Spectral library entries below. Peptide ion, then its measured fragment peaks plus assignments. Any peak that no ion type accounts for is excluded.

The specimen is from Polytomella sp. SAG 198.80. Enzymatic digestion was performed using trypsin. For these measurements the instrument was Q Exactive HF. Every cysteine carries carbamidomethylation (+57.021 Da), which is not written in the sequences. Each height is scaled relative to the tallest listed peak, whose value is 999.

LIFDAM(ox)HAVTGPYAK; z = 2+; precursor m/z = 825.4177
<peaks>
(129.102, 84) = y1-H2O;
(147.112, 76) = y1;
(199.180, 213) = a2;
(218.149, 74) = y2;
(227.174, 137) = b2;
(334.139, 78) = internal FDA;
(535.287, 206) = y5;
(549.286, 85) = b10-H2O(2+);
(636.330, 538) = y6;
(680.337, 408) = y13-CH4SO(2+);
(712.331, 324) = y13(2+);
(735.404, 483) = y7;
(806.433, 999) = y8;
(915.433, 167) = b8;
(943.498, 733) = y9;
(1014.512, 141) = b9;
(1026.534, 258) = y10-CH4SO;
(1090.517, 325) = y10;
(1097.554, 207) = b10-H2O
</peaks>
Probability: 0.99

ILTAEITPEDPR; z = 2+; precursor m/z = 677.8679
<peaks>
(173.092, 34) = internal TA;
(175.119, 84) = y1;
(199.181, 122) = a2;
(215.139, 35) = internal LT;
(227.176, 94) = b2;
(255.145, 25) = y2-NH3;
(272.172, 999) = y2;
(302.135, 81) = internal TAE;
(310.213, 46) = b3-H2O;
(328.225, 32) = b3;
(342.130, 23) = internal PED;
(381.250, 26) = b4-H2O;
(415.220, 97) = internal LTAE;
(510.293, 49) = b5-H2O;
(528.299, 78) = b5;
(613.295, 335) = y5;
(714.342, 438) = y6;
(827.426, 472) = y7;
(956.467, 310) = y8;
(1027.502, 348) = y9;
(1128.553, 711) = y10
</peaks>
Probability: 0.99